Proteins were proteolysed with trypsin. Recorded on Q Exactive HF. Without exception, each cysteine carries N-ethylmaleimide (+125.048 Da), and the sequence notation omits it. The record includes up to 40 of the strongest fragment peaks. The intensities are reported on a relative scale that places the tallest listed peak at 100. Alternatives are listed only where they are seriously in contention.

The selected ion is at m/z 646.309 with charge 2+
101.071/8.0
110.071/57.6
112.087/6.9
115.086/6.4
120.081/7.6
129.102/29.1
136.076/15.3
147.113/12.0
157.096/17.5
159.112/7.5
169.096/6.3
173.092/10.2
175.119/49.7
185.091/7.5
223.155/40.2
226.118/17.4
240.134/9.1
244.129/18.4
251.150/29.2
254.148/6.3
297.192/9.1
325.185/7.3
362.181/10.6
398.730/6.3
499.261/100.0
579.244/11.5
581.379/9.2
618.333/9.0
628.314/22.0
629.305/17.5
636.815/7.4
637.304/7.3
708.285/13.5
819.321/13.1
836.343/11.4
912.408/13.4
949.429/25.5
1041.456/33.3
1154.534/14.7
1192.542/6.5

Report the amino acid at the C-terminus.
Arginine, R.

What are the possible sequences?
* HLESWCVHR (probable)

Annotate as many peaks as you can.
110.071 immonium H, 112.087 immonium R-NH3, 175.119 y(1), 223.155 a(2), 251.150 b(2), 362.181 b(3)-H2O, 637.304 prec-H2O++, 912.408 y(6), 1041.456 y(7), 1154.534 y(8)